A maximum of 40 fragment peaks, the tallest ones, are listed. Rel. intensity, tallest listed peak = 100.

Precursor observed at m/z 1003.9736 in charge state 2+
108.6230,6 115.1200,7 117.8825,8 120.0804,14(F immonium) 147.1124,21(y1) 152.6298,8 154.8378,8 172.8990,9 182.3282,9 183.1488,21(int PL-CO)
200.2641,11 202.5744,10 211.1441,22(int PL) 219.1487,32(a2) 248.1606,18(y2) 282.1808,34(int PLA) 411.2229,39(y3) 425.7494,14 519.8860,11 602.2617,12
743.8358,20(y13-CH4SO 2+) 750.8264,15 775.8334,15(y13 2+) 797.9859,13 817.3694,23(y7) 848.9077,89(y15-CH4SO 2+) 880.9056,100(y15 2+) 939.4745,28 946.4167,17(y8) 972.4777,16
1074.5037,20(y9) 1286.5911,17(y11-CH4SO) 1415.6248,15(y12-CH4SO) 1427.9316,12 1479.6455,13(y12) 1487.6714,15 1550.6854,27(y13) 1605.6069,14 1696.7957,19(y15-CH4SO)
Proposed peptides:
1. FVPLAEM(+15.99)EKEGYGEYTK | 0.99
Molecular formula: C91H135N19O30S
Precursor mass error: -0.8 ppm
Matched intensity: 72%
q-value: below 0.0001
Neutral mass: 2005.933 Da
Order not fixed by the main ion series: F1-V2, P3-L4, E6-E8, G11-E14

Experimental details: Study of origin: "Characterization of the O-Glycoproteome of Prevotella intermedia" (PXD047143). Organism(s): Prevotella intermedia ATCC 25611 = DSM 20706. Cleavage enzyme: trypsin. For these measurements the instrument was Orbitrap Fusion Lumos.